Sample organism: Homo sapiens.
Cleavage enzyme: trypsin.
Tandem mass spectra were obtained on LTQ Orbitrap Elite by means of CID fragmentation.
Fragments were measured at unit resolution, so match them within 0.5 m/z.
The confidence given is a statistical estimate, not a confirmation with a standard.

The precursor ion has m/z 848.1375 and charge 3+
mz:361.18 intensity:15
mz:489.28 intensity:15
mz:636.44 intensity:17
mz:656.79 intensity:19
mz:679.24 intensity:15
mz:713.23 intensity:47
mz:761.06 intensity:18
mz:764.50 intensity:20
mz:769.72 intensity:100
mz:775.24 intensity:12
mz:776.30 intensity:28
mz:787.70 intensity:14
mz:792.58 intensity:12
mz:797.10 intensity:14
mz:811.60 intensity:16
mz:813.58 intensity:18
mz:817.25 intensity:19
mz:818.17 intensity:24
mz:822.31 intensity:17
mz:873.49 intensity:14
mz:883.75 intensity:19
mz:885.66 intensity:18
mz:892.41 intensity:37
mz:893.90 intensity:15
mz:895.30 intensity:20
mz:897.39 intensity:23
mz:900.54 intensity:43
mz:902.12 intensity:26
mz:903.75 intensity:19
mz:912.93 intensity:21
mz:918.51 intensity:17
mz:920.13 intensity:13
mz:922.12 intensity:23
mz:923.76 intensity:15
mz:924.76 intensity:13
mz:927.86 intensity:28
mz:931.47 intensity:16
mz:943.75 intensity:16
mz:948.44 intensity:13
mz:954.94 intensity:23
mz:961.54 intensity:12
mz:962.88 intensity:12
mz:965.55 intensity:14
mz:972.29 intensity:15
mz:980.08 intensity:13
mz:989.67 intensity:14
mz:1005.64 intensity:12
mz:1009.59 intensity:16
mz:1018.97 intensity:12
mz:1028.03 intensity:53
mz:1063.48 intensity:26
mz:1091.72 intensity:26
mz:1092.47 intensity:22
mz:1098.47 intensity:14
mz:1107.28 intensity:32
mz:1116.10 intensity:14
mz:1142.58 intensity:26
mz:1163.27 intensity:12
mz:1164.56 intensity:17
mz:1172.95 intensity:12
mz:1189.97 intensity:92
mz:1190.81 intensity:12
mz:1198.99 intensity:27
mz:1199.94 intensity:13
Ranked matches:
- [+57.0215]-AALSSQQQQQLALLLQQFQTLK (long shot)
Matched peaks:
mz:361.18 intensity:15 id:y3
mz:489.28 intensity:15 id:y4
mz:636.44 intensity:17 id:y5
mz:656.79 intensity:19 id:?
mz:679.24 intensity:15 id:?
mz:713.23 intensity:47 id:b13^2
mz:761.06 intensity:18 id:?
mz:764.50 intensity:20 id:y6
mz:769.72 intensity:100 id:b14^2
mz:775.24 intensity:12 id:?
mz:776.30 intensity:28 id:?
mz:787.70 intensity:14 id:?
mz:792.58 intensity:12 id:?
mz:797.10 intensity:14 id:?
mz:811.60 intensity:16 id:?
mz:813.58 intensity:18 id:?
mz:817.25 intensity:19 id:?
mz:818.17 intensity:24 id:?
mz:822.31 intensity:17 id:?
mz:873.49 intensity:14 id:?
mz:883.75 intensity:19 id:?
mz:885.66 intensity:18 id:?
mz:892.41 intensity:37 id:y7
mz:893.90 intensity:15 id:?
mz:895.30 intensity:20 id:?
mz:897.39 intensity:23 id:?
mz:900.54 intensity:43 id:y15^2
mz:902.12 intensity:26 id:?
mz:903.75 intensity:19 id:?
mz:912.93 intensity:21 id:?
mz:918.51 intensity:17 id:?
mz:920.13 intensity:13 id:?
mz:922.12 intensity:23 id:?
mz:923.76 intensity:15 id:?
mz:924.76 intensity:13 id:?
mz:927.86 intensity:28 id:?
mz:931.47 intensity:16 id:?
mz:943.75 intensity:16 id:?
mz:948.44 intensity:13 id:?
mz:954.94 intensity:23 id:?
mz:961.54 intensity:12 id:?
mz:962.88 intensity:12 id:?
mz:965.55 intensity:14 id:?
mz:972.29 intensity:15 id:?
mz:980.08 intensity:13 id:?
mz:989.67 intensity:14 id:?
mz:1005.64 intensity:12 id:y8
mz:1009.59 intensity:16 id:?
mz:1018.97 intensity:12 id:?
mz:1028.03 intensity:53 id:b18^2
mz:1063.48 intensity:26 id:?
mz:1091.72 intensity:26 id:b19^2
mz:1092.47 intensity:22 id:?
mz:1098.47 intensity:14 id:?
mz:1107.28 intensity:32 id:?
mz:1116.10 intensity:14 id:?
mz:1142.58 intensity:26 id:?
mz:1163.27 intensity:12 id:?
mz:1164.56 intensity:17 id:?
mz:1172.95 intensity:12 id:?
mz:1189.97 intensity:92 id:b21-H2O^2
mz:1190.81 intensity:12 id:?
mz:1198.99 intensity:27 id:?
mz:1199.94 intensity:13 id:?